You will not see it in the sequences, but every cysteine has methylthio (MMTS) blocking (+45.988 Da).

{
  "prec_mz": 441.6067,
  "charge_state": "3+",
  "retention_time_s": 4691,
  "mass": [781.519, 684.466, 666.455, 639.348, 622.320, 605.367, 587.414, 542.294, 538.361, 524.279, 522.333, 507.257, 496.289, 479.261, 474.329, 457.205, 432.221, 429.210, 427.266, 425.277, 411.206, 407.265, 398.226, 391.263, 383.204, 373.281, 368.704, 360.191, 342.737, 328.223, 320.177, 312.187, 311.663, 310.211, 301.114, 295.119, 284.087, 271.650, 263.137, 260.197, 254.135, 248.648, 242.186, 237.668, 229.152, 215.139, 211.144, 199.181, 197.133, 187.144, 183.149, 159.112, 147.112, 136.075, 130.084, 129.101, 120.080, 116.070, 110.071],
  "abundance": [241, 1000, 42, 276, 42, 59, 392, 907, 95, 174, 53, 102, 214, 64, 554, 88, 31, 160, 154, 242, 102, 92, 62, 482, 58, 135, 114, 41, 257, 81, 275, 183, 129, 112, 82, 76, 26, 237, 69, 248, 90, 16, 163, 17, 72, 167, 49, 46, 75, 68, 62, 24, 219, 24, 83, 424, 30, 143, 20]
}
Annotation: y1 (147.11) | y2 (260.20) | y3 (373.28) | y3^2+ (187.14) | y4 (474.33) | y4^2+ (237.67) | y5 (587.41) | y6 (684.47) | y6^2+ (342.74) | y7 (781.52) | y7^2+ (391.26) | y11^2+ (605.37) | b2 (242.19) | b4 (427.27) | b5 (542.29) | b5^2+ (271.65) | b6 (639.35) | b6^2+ (320.18) | b7^2+ (368.70) | y1-H2O (129.10) | y1-NH3 (130.08) | y4-NH3^2+ (229.15) | y6-H2O (666.46) | b5-H2O (524.28) | b5-NH3^2+ (263.14) | b6-NH3 (622.32) | b6-NH3^2+ (311.66) | b7-NH3^2+ (360.19) | int PI-CO (183.15) | int PI (211.14) | int IT (215.14) | int AND (301.11) | int ITL-H2O (310.21) | int ITL (328.22) | int PITL (425.28) | int KAND (429.21) | int PPITL (522.33) | int PITLI (538.36)
Sequence: LKANDPPITLIK (firm)
Modifications: none; Elemental formula: C61H107N15O17; Monoisotopic mass: 1321.7969 Da; Bond coverage: 10 of 11; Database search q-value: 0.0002; Order not fixed by the main ion series: A3-N4

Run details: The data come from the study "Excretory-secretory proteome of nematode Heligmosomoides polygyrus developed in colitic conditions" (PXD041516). The sample was sourced from Heligmosomoides polygyrus bakeri. Sample conditions: material: excretory-secretory products; time: L4 stage (6 days post infection). The proteins underwent trypsin digestion. Measurements were performed with LTQ Orbitrap Elite as the instrument.